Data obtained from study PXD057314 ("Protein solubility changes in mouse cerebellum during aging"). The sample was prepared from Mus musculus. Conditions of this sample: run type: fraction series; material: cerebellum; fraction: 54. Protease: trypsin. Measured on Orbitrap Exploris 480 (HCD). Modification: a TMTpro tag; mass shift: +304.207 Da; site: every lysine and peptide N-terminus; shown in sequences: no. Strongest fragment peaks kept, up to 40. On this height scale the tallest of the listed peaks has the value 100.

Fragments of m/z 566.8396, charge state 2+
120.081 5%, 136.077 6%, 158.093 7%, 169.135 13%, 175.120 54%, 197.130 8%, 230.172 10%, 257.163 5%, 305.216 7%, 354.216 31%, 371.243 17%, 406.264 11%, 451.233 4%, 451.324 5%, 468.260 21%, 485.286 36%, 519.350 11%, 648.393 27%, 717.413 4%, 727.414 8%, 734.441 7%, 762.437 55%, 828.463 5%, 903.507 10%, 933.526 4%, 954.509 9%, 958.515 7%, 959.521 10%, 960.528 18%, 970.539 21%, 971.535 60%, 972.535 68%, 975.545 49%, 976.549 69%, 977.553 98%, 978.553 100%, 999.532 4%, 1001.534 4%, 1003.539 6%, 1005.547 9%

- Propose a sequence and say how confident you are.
  TLENPVR
Conf.: firm, 99%
Competing matches: nothing close

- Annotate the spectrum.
  y1-NH3 (158.093); y1 (175.120); y2-NH3 (257.163); intact tag (305.216); y3-NH3 (354.216); y3 (371.243); b1 (406.264); y4-NH3 (468.260); y4 (485.286); b2 (519.350); b3 (648.393); y6 (727.414); a4 (734.441); b4 (762.437)

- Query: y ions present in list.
  y1, y3, y4 and y6.

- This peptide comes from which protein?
  Protein transport protein Sec16A (Sec16a, E9QAT4), residues 1019 to 1025.